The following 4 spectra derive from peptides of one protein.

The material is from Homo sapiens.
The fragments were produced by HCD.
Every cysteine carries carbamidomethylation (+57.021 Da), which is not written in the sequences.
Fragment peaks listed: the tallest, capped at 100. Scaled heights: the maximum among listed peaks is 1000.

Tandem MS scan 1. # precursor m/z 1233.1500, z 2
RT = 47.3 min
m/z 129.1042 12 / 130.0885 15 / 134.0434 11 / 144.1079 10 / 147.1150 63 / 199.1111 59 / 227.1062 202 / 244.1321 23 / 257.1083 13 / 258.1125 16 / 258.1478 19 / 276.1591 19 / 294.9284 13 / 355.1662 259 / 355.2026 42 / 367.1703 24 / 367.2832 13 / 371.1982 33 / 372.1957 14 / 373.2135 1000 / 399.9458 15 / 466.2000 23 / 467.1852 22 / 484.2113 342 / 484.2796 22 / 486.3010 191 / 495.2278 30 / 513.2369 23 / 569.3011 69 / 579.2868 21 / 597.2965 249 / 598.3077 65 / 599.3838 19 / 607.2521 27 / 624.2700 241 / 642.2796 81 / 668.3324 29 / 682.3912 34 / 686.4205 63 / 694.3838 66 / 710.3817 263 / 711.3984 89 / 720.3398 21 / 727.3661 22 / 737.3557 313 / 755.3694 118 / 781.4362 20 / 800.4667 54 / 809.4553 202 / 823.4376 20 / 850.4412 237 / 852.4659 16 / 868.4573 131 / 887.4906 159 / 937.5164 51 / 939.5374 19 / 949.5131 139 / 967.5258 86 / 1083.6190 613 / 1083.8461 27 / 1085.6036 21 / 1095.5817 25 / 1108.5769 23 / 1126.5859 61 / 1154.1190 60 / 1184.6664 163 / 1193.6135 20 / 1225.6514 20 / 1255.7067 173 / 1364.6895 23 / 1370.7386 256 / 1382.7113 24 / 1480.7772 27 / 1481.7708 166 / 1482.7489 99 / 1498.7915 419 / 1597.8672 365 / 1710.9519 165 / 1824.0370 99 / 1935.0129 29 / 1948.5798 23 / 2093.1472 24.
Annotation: 147.12 y1, 276.16 y2, 373.21 y3, 486.30 y4, 599.38 y5, 686.42 y6, 800.47 y7, 887.49 y8, 1083.62 y10, 1184.67 y11, 1255.71 y12, 1370.74 y13, 1498.79 y14, 1597.87 y15, 1710.95 y16, 1824.04 y17, 1154.12 y21^2, 513.24 b5, 642.28 b6, 755.37 b7, 868.46 b8, 967.53 b9, 1095.58 b10, 1382.71 b13, 129.10 y1-18, 130.09 y1-17, 258.15 y2-18, 355.20 y3-18, 1480.78 y14-18, 1481.77 y14-17, 367.17 b4-18, 495.23 b5-18, 624.27 b6-18, 737.36 b7-18, 850.44 b8-18, 949.51 b9-18, 1364.69 b13-18, 199.11 internal TP, 227.11 internal PE, 258.11 internal EQ, 355.17 internal PEQ, 371.20 internal QEL, 484.21 internal PEQE, 484.28 internal QELL, 597.30 internal PEQEL, 710.38 internal PEQELL
Peptide: SAPEQELLVQDATPVSNSLLPEK (high)

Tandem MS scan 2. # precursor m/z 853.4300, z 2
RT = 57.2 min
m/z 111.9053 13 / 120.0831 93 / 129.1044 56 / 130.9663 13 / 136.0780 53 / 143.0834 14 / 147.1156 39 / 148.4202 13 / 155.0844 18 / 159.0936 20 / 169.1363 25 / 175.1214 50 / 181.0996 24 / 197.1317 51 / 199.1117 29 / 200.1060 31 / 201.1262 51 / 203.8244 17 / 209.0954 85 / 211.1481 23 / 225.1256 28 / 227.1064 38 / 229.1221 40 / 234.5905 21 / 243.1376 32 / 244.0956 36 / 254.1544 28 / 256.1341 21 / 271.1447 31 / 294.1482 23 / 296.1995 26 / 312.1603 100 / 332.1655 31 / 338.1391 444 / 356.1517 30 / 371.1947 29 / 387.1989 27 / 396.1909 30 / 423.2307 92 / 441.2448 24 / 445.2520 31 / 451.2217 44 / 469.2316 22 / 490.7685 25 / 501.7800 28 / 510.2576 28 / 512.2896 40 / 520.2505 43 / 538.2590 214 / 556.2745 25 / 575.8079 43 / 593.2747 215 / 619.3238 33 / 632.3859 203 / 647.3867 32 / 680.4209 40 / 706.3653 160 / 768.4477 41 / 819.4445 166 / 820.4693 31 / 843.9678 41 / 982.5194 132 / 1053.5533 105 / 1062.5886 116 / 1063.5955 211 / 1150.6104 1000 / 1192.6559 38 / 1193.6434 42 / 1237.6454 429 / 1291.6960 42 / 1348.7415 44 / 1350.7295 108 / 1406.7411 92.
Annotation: 175.12 y1, 593.27 y5, 706.37 y6, 819.44 y7, 982.52 y8, 1053.55 y9, 1150.61 y10, 575.81 y10^2, 1237.65 y11, 619.32 y11^2, 1350.73 y12, 227.11 b2, 356.15 b3, 469.23 b4, 556.27 b5, 209.10 b2-18, 338.14 b3-18, 451.22 b4-18, 538.26 b5-18, 199.11 a2, 201.13 internal LS, 225.13 internal EL-18, 243.14 internal EL, 256.13 internal SPA, 332.17 internal PAY, 445.25 internal PAYL, 136.08 imm. Y
Peptide: EPELSPAYLISEAMR (high)

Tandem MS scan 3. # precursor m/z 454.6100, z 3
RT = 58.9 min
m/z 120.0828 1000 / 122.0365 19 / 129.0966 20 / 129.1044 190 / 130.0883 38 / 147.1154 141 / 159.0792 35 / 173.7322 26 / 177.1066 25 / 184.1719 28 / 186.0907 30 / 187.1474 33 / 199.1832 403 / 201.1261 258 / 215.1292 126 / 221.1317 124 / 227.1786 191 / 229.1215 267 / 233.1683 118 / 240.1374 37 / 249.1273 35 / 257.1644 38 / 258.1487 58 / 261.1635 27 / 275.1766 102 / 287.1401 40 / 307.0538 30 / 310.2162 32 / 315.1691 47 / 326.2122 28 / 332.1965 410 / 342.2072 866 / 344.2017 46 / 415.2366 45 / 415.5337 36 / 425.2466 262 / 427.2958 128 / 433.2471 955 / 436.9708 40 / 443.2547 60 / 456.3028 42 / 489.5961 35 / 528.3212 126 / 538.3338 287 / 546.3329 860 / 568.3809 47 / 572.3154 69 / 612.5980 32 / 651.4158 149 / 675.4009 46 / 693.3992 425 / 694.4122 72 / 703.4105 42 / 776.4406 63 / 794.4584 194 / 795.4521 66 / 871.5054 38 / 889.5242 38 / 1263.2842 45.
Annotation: 147.12 y1, 275.18 y2, 332.20 y3, 433.25 y4, 546.33 y5, 693.40 y6, 794.46 y7, 227.18 b2, 342.21 b3, 568.38 b5, 129.10 y1-18, 130.09 y1-17, 257.16 y2-18, 258.15 y2-17, 315.17 y3-17, 415.24 y4-18, 528.32 y5-18, 675.40 y6-18, 776.44 y7-18, 889.52 y8-18, 651.42 b6-18, 199.18 a2, 159.08 internal TG, 186.09 internal GQ, 201.13 internal ID-28, 221.13 internal TF-28, 229.12 internal ID, 233.17 internal FL-28, 249.13 internal TF, 261.16 internal FL, 287.14 internal TGQ, 443.25 internal DLLT, 120.08 imm. F
Peptide: IIDLLTFLTGQK (high)

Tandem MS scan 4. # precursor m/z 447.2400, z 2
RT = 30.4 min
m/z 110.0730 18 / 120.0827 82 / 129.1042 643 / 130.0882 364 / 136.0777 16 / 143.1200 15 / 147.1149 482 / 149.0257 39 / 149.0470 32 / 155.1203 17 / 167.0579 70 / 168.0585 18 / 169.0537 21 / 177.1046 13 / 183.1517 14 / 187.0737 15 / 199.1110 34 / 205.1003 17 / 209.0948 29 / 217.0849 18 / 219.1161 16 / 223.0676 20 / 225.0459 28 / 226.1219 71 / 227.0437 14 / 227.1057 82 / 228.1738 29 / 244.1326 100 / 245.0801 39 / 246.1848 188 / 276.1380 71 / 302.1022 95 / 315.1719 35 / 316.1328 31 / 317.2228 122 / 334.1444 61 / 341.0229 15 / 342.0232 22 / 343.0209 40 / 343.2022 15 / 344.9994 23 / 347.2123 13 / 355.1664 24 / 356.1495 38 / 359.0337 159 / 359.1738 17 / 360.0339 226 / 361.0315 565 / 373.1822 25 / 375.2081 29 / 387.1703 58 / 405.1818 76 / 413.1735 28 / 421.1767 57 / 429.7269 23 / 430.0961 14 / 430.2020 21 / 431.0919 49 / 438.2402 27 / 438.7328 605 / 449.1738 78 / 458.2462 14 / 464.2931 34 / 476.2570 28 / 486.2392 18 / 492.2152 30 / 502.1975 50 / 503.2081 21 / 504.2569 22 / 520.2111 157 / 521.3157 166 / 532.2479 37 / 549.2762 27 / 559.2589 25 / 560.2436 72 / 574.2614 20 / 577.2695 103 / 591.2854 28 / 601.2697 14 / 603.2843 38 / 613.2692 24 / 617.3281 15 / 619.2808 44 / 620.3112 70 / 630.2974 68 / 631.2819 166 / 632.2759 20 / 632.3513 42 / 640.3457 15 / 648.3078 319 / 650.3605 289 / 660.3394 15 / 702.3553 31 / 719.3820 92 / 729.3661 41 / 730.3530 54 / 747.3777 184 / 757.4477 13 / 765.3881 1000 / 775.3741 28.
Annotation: 147.11 y1, 246.18 y2, 317.22 y3, 464.29 y4, 521.32 y5, 650.36 y6, 765.39 y7, 244.13 b2, 430.20 b4, 577.27 b5, 648.31 b6, 747.38 b7, 129.10 y1-18, 130.09 y1-17, 228.17 y2-18, 632.35 y6-18, 226.12 b2-18, 227.11 b2-17, 355.17 b3-18, 356.15 b3-17, 413.17 b4-17, 559.26 b5-18, 560.24 b5-17, 630.30 b6-18, 631.28 b6-17, 729.37 b7-18, 730.35 b7-17, 549.28 a5, 620.31 a6, 719.38 a7, 438.24 prec-18^2, 438.73 prec-17^2, 177.10 internal GF-28, 187.07 internal EG, 205.10 internal GF, 217.08 internal DE-28, 219.12 internal FA, 245.08 internal DE, 276.14 internal GFA, 302.10 internal DEG, 316.13 internal EGF-18, 334.14 internal EGF, 375.21 internal GFAV, 405.18 internal EGFA, 449.17 internal DEGF, 120.08 imm. F
Peptide: KDEGFAVK (fairly high)

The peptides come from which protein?
Glucose-fructose oxidoreductase domain-containing protein 1 (GFOD1, Q9NXC2).

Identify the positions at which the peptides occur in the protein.
KDEGFAVK (22-29), IIDLLTFLTGQK (180-191), SAPEQELLVQDATPVSNSLLPEK (271-293), EPELSPAYLISEAMR (368-382).

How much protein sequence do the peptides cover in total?
They cover 58 of 390 residues (15%).